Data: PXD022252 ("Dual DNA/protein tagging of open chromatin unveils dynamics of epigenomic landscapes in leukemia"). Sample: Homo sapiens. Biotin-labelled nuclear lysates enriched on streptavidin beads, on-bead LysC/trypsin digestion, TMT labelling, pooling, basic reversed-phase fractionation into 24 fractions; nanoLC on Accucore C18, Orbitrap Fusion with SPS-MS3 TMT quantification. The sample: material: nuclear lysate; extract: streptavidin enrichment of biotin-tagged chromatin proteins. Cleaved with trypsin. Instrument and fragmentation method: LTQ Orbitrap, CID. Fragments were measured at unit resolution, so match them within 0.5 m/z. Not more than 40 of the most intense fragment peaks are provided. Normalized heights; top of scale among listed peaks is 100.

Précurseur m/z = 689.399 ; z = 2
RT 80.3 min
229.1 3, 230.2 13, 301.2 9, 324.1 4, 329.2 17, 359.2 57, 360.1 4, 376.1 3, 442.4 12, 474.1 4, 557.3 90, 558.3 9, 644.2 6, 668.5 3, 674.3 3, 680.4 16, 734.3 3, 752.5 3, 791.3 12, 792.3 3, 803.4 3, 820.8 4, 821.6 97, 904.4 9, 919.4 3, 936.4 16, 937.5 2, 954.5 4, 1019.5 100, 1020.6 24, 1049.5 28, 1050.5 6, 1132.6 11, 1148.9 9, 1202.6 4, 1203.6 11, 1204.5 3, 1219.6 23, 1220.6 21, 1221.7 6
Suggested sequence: (+229.16)-VLDSFLDLAR (confidence 0.99)
Molecular formula: C60[13C]4H105N14[15N]O18
Calculated mass: 1376.7867 Da
Bond coverage: 9 of 9
Protein match: Neutral amino acid transporter B(0) (SLC1A5, Q15758)
Residues: 180-189
Observed mass: 1376.783 Da
Residues whose order the peaks leave open: none
Explained peaks:
229.1 3 "y2-NH3", 230.2 13 "none", 301.2 9 "a1", 324.1 4 "none", 329.2 17 "b1", 359.2 57 "y3", 360.1 4 "y3 isotope", 376.1 3 "none", 442.4 12 "b2", 474.1 4 "y4", 557.3 90 "b3", 558.3 9 "b3 isotope", 644.2 6 "b4", 668.5 3 "none", 674.3 3 "none", 680.4 16 "precursor-H2O 2+", 734.3 3 "y6", 752.5 3 "none", 791.3 12 "b5", 792.3 3 "b5 isotope", 803.4 3 "y7-H2O", 820.8 4 "none", 821.6 97 "y7", 904.4 9 "b6", 919.4 3 "y8-NH3", 936.4 16 "y8", 937.5 2 "y8 isotope", 954.5 4 "none", 1019.5 100 "b7", 1020.6 24 "b7 isotope", 1049.5 28 "y9", 1050.5 6 "y9 isotope", 1132.6 11 "b8", 1148.9 9 "none", 1202.6 4 "none", 1203.6 11 "b9", 1204.5 3 "b9 isotope", 1219.6 23 "none", 1220.6 21 "none", 1221.7 6 "none"